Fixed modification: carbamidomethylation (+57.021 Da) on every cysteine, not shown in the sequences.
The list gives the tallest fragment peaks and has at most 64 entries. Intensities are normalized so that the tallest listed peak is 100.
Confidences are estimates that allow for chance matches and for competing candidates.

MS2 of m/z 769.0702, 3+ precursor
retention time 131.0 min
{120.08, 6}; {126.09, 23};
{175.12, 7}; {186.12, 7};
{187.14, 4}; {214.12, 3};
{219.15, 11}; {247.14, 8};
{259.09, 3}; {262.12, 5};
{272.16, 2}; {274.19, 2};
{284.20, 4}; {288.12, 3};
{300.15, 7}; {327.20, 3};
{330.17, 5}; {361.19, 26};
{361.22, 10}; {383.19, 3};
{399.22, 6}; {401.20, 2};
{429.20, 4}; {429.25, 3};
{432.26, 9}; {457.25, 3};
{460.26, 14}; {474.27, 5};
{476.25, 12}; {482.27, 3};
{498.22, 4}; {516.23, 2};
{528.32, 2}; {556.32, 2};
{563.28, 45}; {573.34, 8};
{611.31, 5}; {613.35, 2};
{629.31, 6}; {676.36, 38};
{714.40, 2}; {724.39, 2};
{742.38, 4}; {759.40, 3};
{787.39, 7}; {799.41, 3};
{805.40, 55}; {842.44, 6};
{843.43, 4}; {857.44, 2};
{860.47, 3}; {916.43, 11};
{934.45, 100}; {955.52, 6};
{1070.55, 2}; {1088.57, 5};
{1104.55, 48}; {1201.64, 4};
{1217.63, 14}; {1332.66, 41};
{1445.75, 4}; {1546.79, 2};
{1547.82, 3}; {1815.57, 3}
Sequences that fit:
  VFNVLGETIDLK[Acetyl]EEISDSVR (0.90)
Mods: acetylation on K12
Molecular formula: C101H165N25O36
Mass error: +1.7 ppm
Backbone bonds with an ion: 17 of 19
Protein: ATP synthase subunit beta (atpD, P63679)
Residues: 92-111
Residues the ladder does not order: V1-F2, G6-E7
Annotated peaks:
* 120.08 = immonium F
* 126.09 = immonium K(ac)-NH3
* 175.12 = y1
* 186.12 = internal-NV-CO
* 214.12 = internal-NV
* 219.15 = a2
* 247.14 = b2
* 259.09 = internal-EE
* 262.12 = internal-FN
* 272.16 = internal-K[Acetyl]E-CO
* 274.19 = y2
* 284.20 = internal-LK[Acetyl]
* 288.12 = internal-GET
* 300.15 = internal-K[Acetyl]E
* 327.20 = internal-NVL
* 330.17 = y6-NH3²⁺
* 361.19 = b3
* 361.22 = y3
* 399.22 = internal-DLK[Acetyl]
* 401.20 = internal-LGET
* 429.20 = internal-K[Acetyl]EE
* 432.26 = a4
* 460.26 = b4
* 474.27 = internal-FNVL
* 476.25 = y4
* 556.32 = b5-NH3
* 563.28 = y5
* 573.34 = b5
* 676.36 = y6
* 742.38 = b7-NH3
* 759.40 = b7
* 787.39 = y7-H2O
* 805.40 = y7
* 842.44 = b8-H2O
* 843.43 = b8-NH3
* 916.43 = y8-H2O
* 934.45 = y8
* 955.52 = b9-H2O
* 1070.55 = b10-H2O
* 1088.57 = b10
* 1104.55 = y9
* 1201.64 = b11
* 1217.63 = y10
* 1332.66 = y11
* 1445.75 = y12
* 1546.79 = y13

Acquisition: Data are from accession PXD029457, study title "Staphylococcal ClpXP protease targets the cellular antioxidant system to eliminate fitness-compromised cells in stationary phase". The biological source of the sample is Staphylococcus aureus. Digested with trypsin. For these measurements the instrument was Orbitrap Fusion Lumos.